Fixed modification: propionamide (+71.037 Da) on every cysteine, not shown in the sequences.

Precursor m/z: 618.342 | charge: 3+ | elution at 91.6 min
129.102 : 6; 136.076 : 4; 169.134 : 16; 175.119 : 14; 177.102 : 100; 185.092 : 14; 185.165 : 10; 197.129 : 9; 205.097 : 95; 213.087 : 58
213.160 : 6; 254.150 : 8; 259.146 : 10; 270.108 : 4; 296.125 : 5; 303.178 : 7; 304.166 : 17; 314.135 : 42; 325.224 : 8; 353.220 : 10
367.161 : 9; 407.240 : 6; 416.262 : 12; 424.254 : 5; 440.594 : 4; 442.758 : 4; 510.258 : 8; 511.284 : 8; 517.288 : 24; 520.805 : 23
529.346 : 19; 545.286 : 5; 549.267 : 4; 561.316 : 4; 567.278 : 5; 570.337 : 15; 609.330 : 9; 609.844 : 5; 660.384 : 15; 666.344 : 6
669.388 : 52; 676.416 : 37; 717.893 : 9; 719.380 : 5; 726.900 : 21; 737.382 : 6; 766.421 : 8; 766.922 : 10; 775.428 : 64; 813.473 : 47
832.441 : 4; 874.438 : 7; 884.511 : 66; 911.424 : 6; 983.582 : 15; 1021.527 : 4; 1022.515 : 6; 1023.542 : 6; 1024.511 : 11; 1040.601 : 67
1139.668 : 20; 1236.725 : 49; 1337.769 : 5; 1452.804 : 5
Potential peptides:
1. GFVPDTPVGVAHFLLQR, 0.99
Elemental formula: C87H133N23O22
Matched intensity: 87%
Bonds covered: 15 of 16
From protein: IQ motif and SEC7 domain-containing protein 1 (IQSEC1, Q6DN90)
Position in protein: 550-566
Species: Homo sapiens
Order not fixed by the main ion series: G1-F2
Labelled peaks:
129.102 : 6 none; 136.076 : 4 none; 169.134 : 16 internal VP-CO; 175.119 : 14 y1; 177.102 : 100 a2; 185.092 : 14 internal PD-CO; 185.165 : 10 none; 197.129 : 9 internal VP; 205.097 : 95 b2; 213.087 : 58 internal PD
213.160 : 6 none; 254.150 : 8 internal PVG; 259.146 : 10 none; 270.108 : 4 none; 296.125 : 5 internal PDT-H2O; 303.178 : 7 y2; 304.166 : 17 b3; 314.135 : 42 internal PDT; 325.224 : 8 none; 353.220 : 10 internal PVGV
367.161 : 9 none; 407.240 : 6 y6 2+; 416.262 : 12 y3; 424.254 : 5 internal PVGVA; 440.594 : 4 none; 442.758 : 4 y7 2+; 510.258 : 8 internal PDTPV; 511.284 : 8 none; 517.288 : 24 y14 3+; 520.805 : 23 y9 2+
529.346 : 19 y4; 545.286 : 5 none; 549.267 : 4 none; 561.316 : 4 internal PVGVAH; 567.278 : 5 internal PDTPVG; 570.337 : 15 y10 2+; 609.330 : 9 none; 609.844 : 5 none; 660.384 : 15 y12-H2O 2+; 666.344 : 6 none
669.388 : 52 y12 2+; 676.416 : 37 y5; 717.893 : 9 y13-H2O 2+; 719.380 : 5 b14 2+; 726.900 : 21 y13 2+; 737.382 : 6 none; 766.421 : 8 y14-H2O 2+; 766.922 : 10 b15-H2O 2+; 775.428 : 64 y14 2+; 813.473 : 47 y6
832.441 : 4 none; 874.438 : 7 none; 884.511 : 66 y7; 911.424 : 6 none; 983.582 : 15 y8; 1021.527 : 4 none; 1022.515 : 6 none; 1023.542 : 6 none; 1024.511 : 11 none; 1040.601 : 67 y9
1139.668 : 20 y10; 1236.725 : 49 y11; 1337.769 : 5 y12; 1452.804 : 5 y13

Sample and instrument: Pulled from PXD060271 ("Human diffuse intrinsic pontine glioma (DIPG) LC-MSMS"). The sample is from Homo sapiens. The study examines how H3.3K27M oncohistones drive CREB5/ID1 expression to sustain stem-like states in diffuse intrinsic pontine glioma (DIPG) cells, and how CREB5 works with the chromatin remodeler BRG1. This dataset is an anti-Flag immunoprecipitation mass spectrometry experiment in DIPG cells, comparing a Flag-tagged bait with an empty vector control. Enzymatic digestion was performed using trypsin. Fragmentation was carried out by HCD, with Q Exactive HF as the instrument.